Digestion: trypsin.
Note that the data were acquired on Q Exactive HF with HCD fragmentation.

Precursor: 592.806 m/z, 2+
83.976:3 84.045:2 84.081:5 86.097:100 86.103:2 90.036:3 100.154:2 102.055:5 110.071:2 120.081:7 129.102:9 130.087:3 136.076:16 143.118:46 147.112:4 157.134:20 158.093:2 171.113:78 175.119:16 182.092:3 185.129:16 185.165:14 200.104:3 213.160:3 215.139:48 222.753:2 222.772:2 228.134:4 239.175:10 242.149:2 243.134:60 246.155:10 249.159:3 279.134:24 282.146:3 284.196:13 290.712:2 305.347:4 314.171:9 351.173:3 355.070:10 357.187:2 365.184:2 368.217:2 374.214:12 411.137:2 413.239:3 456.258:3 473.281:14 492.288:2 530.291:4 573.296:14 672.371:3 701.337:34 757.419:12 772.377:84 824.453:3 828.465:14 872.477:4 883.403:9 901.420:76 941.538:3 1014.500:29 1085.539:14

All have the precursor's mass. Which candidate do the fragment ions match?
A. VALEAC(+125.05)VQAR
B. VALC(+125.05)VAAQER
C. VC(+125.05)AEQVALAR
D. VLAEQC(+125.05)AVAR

Answer: A
Matching b and y ions: 13 for A, 6 for B, 3 for C and 8 for D.

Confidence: confident, 99%
Identified fragments: {"84.05": "immonium E-H2O", "86.10": "immonium L/I", "102.06": "immonium E", "143.12": "a2", "157.13": "int(AL-CO)", "158.09": "y1-NH3", "171.11": "b2", "175.12": "y1", "185.13": "int(AL)", "200.10": "int(QA)", "215.14": "int(LE-CO)", "228.13": "int(VQ)", "243.13": "int(LE)", "246.16": "y2", "284.20": "b3", "314.17": "int(ALE)", "351.17": "y5 2+", "357.19": "y3-NH3", "374.21": "y3", "413.24": "b4", "456.26": "y4-NH3", "473.28": "y4", "701.34": "y5", "772.38": "y6", "883.40": "y7-H2O", "901.42": "y7", "1014.50": "y8", "1085.54": "y9"}